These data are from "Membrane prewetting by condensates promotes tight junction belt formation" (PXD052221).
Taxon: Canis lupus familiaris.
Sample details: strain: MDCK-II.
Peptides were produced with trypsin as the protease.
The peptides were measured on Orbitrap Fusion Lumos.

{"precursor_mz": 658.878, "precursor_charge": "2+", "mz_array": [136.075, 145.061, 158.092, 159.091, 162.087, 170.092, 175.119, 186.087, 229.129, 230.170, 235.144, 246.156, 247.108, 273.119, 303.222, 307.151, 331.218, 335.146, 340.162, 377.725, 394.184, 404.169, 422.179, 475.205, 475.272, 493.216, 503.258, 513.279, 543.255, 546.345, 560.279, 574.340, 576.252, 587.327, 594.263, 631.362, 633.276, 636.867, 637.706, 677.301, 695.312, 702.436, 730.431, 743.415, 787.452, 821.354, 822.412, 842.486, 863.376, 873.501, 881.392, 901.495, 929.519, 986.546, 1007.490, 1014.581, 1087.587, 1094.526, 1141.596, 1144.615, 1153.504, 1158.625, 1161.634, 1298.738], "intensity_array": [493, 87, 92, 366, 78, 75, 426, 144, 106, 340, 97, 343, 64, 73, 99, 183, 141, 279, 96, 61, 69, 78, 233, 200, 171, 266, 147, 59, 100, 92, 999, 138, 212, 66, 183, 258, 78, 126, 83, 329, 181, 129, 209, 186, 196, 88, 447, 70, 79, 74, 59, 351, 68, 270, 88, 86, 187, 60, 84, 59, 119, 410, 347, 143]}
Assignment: (tmt)-TGSVGVGNLQR
Assignment confidence: 0.99
Formula: C52[13C]4H98N17[15N]O18 | Explained intensity: 31% | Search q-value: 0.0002 | Precursor neutral mass: 1315.741 Da
Interpreted peaks: y1-NH3+ at 158.092, y1+ at 175.119, whole tag at 230.170, a1+ at 303.222, b1+ at 331.218, b3+ at 475.272, y4-NH3+ at 513.279, a4+ at 546.345, b4+ at 574.340, y5+ at 587.327, b5+ at 631.362, a6+ at 702.436, b6+ at 730.431, y7+ at 743.415, b7+ at 787.452, y8+ at 842.486, a8+ at 873.501, b8+ at 901.495, y9+ at 929.519, y10+ at 986.546, b9+ at 1014.581